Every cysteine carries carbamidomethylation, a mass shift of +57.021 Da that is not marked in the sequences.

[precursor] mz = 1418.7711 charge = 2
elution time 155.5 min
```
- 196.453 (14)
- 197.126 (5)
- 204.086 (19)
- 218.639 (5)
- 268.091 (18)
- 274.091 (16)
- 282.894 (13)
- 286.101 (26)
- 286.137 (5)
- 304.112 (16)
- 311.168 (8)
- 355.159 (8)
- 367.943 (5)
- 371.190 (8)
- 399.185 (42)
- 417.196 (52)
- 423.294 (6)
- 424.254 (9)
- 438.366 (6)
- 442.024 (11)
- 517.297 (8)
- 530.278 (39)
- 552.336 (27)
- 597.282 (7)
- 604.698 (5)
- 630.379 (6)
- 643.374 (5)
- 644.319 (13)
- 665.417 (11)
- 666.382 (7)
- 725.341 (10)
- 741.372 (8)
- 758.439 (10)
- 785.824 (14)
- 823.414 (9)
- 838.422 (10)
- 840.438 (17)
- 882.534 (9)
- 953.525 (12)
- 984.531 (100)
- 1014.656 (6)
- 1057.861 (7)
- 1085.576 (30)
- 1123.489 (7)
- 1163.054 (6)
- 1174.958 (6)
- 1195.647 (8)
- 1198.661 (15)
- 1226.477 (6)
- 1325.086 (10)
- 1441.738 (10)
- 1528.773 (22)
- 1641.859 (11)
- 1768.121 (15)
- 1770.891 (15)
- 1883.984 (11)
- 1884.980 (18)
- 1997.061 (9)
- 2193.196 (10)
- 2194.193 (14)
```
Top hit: [Acetyl]-SSSLLNPVLLEISNELTPEQLEQIK, probability 0.90
Modifications: acetylation on the N-terminus; Mass error: +5.6 ppm; Cleavages seen: 17 of 24; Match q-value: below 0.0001; Source protein: Fas (tnfrsf6)-associated via death domain (fadd, A0A671UHS6); Residues: 2-26; Species: Sparus aurata; Measured neutral mass: 2835.528 Da; Order not fixed by the main ion series: S1-S3, N14-E15, P18-E19, E22-K25
Fragment assignments: int PV (197.126) | b3-H2O (286.101) | b3 (304.112) | int NPV (311.168) | int PEQ (355.159) | int EQL (371.190) | b4-H2O (399.185) | b4 (417.196) | int PVLL (423.294) | int LNPV (424.254) | y4 (517.297) | b5 (530.278) | int PVLLE (552.336) | int PEQLE (597.282) | y5 (630.379) | b6 (644.319) | int PVLLEI (665.417) | int PEQLEQ (725.341) | b7 (741.372) | y6 (758.439) | b8-NH3 (823.414) | b8 (840.438) | b9 (953.525) | y8 (984.531) | y9 (1085.576) | b11 (1195.647) | y10 (1198.661) | y12 (1441.738) | y13 (1528.773) | y14 (1641.859) | y15 (1770.891) | y16 (1883.984) | y16 M+1 (1884.980) | y17 (1997.061) | y19 (2193.196) | y19 M+1 (2194.193)

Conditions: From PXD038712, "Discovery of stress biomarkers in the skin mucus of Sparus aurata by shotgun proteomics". Derived from Sparus aurata. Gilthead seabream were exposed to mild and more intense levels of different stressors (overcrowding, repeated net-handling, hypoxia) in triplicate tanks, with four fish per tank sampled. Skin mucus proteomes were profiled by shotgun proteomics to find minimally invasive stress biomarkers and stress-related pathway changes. Conditions of this sample: material: skin mucus; treatment: hypoxia. Protease: trypsin. Acquisition instrument: Q Exactive.